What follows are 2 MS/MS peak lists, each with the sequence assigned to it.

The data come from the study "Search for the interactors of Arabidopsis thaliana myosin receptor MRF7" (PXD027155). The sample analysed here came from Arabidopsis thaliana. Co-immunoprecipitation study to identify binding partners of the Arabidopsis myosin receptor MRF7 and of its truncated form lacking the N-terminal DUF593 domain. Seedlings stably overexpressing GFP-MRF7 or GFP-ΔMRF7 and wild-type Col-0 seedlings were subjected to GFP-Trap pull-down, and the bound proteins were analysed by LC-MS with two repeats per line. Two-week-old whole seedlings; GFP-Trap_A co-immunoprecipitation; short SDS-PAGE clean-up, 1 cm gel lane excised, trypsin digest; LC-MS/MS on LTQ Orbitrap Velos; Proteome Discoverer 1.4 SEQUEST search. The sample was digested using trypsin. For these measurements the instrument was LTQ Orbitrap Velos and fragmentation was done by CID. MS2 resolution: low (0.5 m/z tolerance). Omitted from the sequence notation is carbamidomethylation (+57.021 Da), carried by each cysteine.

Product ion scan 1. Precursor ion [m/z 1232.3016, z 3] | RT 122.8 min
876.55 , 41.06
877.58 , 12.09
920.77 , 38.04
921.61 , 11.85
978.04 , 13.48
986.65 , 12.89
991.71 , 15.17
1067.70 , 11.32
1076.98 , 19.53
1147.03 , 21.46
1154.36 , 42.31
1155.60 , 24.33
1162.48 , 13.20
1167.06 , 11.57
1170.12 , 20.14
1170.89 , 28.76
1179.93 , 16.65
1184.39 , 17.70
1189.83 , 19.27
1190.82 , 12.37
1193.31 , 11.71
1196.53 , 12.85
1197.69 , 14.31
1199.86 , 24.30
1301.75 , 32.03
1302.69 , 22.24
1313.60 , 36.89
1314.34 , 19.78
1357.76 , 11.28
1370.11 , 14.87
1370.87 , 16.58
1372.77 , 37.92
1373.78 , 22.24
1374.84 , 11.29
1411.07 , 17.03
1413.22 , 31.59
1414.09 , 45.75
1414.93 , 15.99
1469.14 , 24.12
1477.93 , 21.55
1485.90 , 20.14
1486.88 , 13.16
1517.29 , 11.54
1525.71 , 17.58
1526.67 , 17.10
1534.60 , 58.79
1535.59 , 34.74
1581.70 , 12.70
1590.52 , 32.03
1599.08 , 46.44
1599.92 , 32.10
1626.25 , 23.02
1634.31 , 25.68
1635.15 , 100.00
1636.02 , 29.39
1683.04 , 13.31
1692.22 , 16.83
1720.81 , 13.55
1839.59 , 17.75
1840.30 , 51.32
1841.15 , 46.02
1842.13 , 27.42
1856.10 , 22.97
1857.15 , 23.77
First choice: VSAGLAENQSLSEAWAKIPEKLAFYDYIGNNPAK
Confidence: 90%
Fragment annotation:
1534.60 y(27) 2+
1599.08 y(28) 2+
876.55 y(8)
920.77 y(16) 2+
1372.77 y(12)
1313.60 y(23) 2+
1301.75 y(11)
1413.22 y(25) 2+
1634.31 y(29) 2+ or b(30) 2+
1857.15 b(18) 13C
1856.10 b(18)
1302.69 y(11) 13C
1373.78 y(12) 13C
1485.90 y(13)
1076.98 y(19) 2+
991.71 y(9)
1370.11 y(24) 2+
1197.69 b(23) 2+
1162.48 b(22) 2+
1486.88 y(13) 13C
877.58 y(8) 13C
1357.76 b(14)

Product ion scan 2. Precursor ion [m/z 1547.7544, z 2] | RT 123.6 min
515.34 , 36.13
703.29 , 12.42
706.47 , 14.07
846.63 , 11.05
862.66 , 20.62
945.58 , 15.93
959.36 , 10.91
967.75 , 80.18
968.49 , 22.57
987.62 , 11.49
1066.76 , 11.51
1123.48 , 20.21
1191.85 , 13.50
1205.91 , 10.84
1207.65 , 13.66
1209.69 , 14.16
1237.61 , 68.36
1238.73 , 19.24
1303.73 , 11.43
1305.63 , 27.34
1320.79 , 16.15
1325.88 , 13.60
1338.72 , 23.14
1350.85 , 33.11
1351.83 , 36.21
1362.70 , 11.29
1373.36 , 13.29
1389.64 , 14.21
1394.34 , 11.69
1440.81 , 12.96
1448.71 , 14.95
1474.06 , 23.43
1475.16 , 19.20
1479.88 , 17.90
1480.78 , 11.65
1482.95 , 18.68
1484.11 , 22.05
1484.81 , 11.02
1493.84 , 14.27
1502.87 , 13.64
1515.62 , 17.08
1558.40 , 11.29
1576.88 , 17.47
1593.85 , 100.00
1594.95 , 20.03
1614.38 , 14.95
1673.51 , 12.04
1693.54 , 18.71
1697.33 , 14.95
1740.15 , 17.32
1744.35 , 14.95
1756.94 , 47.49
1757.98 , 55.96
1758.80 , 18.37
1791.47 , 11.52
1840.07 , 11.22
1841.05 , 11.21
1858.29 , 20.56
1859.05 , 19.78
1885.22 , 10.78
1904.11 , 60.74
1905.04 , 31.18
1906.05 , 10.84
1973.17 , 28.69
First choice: YSVEQVGVTVEFYGGELNGVSYSDPATVK
Confidence: 99%
Fragment annotation:
1593.85 y(16)
967.75 y(9)
1237.61 y(12)
1904.11 y(18)
1757.98 y(17) 13C
1756.94 y(17)
515.34 y(5)
1350.85 y(13)
1905.04 y(18) 13C
1338.72 b(12)
862.66 b(8)
1123.48 y(11)
1594.95 y(16) 13C
1238.73 y(12) 13C
1479.88 y(14)
1576.88 y(16)-NH3
1320.79 b(12)-H2O
945.58 b(9)-H2O
706.47 b(6)
1191.85 b(11)
1373.36 y(26) 2+
1480.78 y(14) 13C
1066.76 y(10) or y(20) 2+
1840.07 b(17)-H2O
1841.05 b(17)-H2O 13C
1484.81 b(13)-NH3